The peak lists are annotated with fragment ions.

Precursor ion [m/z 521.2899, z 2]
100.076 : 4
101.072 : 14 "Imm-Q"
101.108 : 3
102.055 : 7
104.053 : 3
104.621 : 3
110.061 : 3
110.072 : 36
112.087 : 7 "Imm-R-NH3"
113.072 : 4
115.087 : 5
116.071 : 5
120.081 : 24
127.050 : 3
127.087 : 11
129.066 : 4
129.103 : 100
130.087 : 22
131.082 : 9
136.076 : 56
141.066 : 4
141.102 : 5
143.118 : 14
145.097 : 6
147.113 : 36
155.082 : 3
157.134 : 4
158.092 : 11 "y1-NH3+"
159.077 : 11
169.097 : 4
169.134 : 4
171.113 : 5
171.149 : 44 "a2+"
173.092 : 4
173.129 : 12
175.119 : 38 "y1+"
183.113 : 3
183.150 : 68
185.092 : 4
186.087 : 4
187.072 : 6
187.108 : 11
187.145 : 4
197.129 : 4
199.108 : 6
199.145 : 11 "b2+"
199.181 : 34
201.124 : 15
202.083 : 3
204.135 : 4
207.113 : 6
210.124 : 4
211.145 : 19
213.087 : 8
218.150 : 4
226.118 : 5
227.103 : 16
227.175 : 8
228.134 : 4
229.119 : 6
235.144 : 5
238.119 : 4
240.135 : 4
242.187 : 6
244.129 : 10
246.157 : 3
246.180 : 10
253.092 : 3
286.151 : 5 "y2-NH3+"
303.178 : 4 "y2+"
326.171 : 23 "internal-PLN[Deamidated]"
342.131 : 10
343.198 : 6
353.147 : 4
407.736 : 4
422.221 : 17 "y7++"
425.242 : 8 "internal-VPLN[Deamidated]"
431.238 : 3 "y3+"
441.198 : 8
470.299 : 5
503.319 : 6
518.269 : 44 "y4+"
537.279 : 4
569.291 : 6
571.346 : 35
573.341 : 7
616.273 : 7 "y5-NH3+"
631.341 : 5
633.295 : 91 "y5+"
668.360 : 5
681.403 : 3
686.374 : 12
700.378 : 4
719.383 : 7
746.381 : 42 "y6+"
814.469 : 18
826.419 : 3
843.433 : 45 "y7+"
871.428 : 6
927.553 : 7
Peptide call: VVPLN[Deamidated]SQQR 0.99
Chemical formula: C44H76N14O15 | Share of listed intensity explained: 32% | Bonds covered: 7 of 8 | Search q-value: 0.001 | Species: Bordetella bronchiseptica | Observed mass: 1040.565 Da

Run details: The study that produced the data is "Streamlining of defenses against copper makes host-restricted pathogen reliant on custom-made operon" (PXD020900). Species sampled: Bordetella bronchiseptica. Sample conditions: material: cells; medium: Stainer-Scholte medium. Cleavage enzyme: trypsin. What were the spectra measured on? Q Exactive.